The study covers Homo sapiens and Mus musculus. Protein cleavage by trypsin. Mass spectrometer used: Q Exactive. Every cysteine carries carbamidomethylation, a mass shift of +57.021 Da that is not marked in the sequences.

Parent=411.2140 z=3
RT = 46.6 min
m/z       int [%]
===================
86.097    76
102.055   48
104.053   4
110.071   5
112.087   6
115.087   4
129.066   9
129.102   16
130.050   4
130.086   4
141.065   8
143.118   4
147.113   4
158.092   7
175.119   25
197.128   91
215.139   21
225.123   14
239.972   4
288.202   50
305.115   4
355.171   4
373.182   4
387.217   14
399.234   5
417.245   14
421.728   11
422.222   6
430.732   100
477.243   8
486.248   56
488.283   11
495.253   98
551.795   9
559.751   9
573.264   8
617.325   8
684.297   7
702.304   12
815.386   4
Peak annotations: 175.119: y1 +R, 288.202: y2 +L, 417.245: y3 +E, 488.283: y4 +A, 617.325: y5 +E, 387.217: y6^2+ +R, 430.732: y7^2+ +S, 495.253: y8^2+ +E, 551.795: y9^2+ +L, 815.386: b7, 158.092: y1-17, 399.234: y3-18, 421.728: y7-18^2+, 422.222: y7-17^2+, 486.248: y8-18^2+, 225.123: b2-18, 102.055: a1, 215.139: a2, 355.171: int(ESR-18), 373.182: int(ESR), 86.097: imm L/I, 112.087: imm R-17
Rank 1: ELESREAELR
Probability correct: 0.99
Molecular formula: C50H86N16O20
Calculated mass: 1230.6204 Da
Error: -0.2 ppm
Matched intensity: 74%
From protein: MICOS complex subunit MIC25 (CHCHD6, Q9BRQ6)
Location: 140-149
Neutral mass: 1230.620 Da